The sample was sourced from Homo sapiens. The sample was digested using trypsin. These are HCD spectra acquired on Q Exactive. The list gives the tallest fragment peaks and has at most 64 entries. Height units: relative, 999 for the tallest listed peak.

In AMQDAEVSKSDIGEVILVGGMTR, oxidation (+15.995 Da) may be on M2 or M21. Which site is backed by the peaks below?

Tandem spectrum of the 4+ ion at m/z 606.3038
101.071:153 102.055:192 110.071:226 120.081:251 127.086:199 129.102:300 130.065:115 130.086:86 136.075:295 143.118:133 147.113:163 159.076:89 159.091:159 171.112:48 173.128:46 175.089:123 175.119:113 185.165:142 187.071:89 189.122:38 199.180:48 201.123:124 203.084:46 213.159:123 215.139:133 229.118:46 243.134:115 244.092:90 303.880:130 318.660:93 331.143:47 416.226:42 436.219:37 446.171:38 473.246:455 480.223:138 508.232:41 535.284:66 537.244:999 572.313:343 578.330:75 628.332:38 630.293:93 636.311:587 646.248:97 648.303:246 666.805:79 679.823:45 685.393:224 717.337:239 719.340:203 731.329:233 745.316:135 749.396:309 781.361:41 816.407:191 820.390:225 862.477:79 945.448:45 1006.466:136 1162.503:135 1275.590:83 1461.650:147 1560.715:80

It is M21, and not M2, that fits y5 at 537.244, y6 at 636.311 and y7 at 749.396. With the modification at M21, the peptide reads AMQDAEVSKSDIGEVILVGGM[Oxidation]TR.

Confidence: 0.99
Matched peaks: 101.071 Imm-Q, 102.055 Imm-E, 175.089 a2, 175.119 y1, 203.084 b2, 318.660 y6^2, 331.143 b3, 416.226 y4-CH4SO, 446.171 b4, 473.246 y5-CH4SO, 480.223 y4, 537.244 y5, 572.313 y6-CH4SO, 636.311 y6, 646.248 b6, 666.805 b13^2, 685.393 y7-CH4SO, 731.329 b14^2, 745.316 b7, 749.396 y7, 862.477 y8, 1162.503 b11, 1275.590 b12, 1461.650 b14, 1560.715 b15